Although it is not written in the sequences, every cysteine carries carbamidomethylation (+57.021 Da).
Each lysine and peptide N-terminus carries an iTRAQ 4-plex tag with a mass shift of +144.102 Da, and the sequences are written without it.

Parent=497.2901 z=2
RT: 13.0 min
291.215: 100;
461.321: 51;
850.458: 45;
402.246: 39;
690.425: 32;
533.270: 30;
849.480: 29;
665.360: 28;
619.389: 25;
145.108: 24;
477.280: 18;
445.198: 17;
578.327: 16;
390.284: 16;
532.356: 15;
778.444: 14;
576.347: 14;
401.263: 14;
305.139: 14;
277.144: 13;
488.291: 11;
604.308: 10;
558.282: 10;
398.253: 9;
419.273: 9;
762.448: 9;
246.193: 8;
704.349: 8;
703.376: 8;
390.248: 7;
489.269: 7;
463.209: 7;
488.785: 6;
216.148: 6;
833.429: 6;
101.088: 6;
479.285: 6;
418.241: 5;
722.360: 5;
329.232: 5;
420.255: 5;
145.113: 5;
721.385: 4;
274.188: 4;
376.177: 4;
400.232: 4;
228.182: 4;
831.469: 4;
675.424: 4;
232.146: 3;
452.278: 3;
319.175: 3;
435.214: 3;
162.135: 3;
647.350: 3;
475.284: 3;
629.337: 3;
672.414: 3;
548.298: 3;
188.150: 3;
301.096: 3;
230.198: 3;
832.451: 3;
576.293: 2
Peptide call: SSVDAVK
Probability: 99%
Elemental formula: C37[13C]6H76N10[15N]2O14
Error: -9.0 ppm
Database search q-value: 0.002
Protein match: Collagen alpha-1(VI) chain (COL6A1, P12109)
Residues: 115-121
Precursor neutral mass: 992.566 Da
Order taken from the database: none
Peak annotations: [(291.215, "y1"), (461.321, "y3"), (533.270, "b4"), (145.108, "whole tag"), (390.284, "y2"), (576.347, "y4"), (488.291, "prec-H2O++"), (604.308, "b5"), (762.448, "y6"), (703.376, "b6"), (390.248, "a3"), (488.785, "prec-NH3++"), (418.241, "b3"), (274.188, "y1-NH3"), (400.232, "b3-H2O"), (675.424, "y5"), (319.175, "b2")]

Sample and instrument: The sample analysed here came from Homo sapiens. Sample details: material: brain vessel tissue; groups in itraq mix: control and three intracranial aneurysm subgroups (pooled). The peptides come from proteins digested with trypsin. Peptides were fragmented with HCD and the spectra were recorded on LTQ Orbitrap.